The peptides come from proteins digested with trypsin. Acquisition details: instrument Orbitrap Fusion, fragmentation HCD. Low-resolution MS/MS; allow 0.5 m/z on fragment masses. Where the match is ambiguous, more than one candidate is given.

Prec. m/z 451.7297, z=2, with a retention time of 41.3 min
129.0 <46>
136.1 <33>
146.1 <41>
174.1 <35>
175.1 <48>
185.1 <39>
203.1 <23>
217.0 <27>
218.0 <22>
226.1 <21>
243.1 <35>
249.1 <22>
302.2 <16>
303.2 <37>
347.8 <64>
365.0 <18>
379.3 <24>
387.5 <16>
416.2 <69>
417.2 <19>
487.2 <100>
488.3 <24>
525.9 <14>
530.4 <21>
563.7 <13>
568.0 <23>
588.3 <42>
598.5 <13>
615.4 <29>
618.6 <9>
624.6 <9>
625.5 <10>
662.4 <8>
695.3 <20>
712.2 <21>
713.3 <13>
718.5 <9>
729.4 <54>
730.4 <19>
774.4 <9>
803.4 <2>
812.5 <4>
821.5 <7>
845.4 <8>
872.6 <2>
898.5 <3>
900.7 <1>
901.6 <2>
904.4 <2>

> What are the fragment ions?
[(146.1, "a_1"), (174.1, "b_1"), (175.1, "y_1"), (303.2, "y_2"), (416.2, "b_3 or y_3"), (487.2, "y_4 or b_4"), (615.4, "y_5"), (729.4, "y_6"), (730.4, "y_6 isotope")]

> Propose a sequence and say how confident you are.
[Acetyl]-MNQALQR, probability 98%